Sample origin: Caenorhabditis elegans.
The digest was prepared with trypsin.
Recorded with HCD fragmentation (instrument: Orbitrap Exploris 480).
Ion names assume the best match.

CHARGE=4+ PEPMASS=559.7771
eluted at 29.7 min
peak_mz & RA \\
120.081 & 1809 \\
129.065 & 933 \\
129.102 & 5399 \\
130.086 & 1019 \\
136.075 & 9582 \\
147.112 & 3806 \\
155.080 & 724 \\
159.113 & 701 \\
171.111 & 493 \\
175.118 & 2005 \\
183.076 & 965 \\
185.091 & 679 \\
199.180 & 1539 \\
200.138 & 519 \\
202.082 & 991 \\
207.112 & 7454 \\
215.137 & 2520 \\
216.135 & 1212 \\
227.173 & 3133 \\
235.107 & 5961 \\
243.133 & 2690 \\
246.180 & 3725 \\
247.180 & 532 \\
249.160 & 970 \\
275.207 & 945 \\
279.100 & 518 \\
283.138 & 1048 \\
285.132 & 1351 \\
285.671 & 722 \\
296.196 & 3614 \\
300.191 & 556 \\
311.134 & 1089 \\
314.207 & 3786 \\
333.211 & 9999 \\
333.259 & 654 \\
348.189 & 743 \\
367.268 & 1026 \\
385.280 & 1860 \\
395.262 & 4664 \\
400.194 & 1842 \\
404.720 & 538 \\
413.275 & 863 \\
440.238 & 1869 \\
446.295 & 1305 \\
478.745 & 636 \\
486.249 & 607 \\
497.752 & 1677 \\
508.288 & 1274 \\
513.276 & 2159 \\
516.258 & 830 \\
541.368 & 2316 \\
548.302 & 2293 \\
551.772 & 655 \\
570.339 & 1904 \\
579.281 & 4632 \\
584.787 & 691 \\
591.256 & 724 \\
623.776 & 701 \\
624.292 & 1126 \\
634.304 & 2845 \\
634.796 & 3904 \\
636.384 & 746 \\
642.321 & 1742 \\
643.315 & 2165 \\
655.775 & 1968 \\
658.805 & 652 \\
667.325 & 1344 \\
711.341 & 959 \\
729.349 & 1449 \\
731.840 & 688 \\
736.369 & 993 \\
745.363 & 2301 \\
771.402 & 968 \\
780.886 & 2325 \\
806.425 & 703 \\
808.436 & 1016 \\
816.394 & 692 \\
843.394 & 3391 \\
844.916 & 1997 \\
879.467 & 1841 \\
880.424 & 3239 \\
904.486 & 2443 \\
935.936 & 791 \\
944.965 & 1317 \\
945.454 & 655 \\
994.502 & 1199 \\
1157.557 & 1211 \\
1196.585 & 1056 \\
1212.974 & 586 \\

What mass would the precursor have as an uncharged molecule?
Neutral mass = 4 × (m/z − 1.00728) = 2235.079 Da.

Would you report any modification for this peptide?
The answer is no.

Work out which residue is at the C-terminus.
That is lysine (K).

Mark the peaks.
147.112 is y1 +K, 275.207 is y2 +K, 548.302 is y5 +GSE, 904.486 is y8 +DQL, 1196.585 is y10 +YE, 667.325 is y11^2+ +H, 745.363 is y13^2+ +GV, 780.886 is y14^2+ +A, 816.394 is y15^2+ +A, 880.424 is y17^2+ +AG, 944.965 is y18^2+ +E, 235.107 is b2 +AY, 348.189 is b3 +I, 844.916 is b16^2+, 129.102 is y1-H2O, 130.086 is y1-NH3, 658.805 is y11-NH3^2+, 736.369 is y13-H2O^2+, 935.936 is y18-H2O^2+, 729.349 is b8-H2O, 207.112 is a2, 400.194 is internal VHY, 136.075 is imm. Y

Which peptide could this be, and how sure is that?
AYIEAGAAGVHYEDQLGSEKK, probability 0.99

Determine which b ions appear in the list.
b2, b3 and b16.

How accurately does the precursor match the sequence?
The mass error is -0.7 ppm, as the calculated m/z is 559.7775.

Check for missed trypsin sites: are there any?
missed=1; after K20.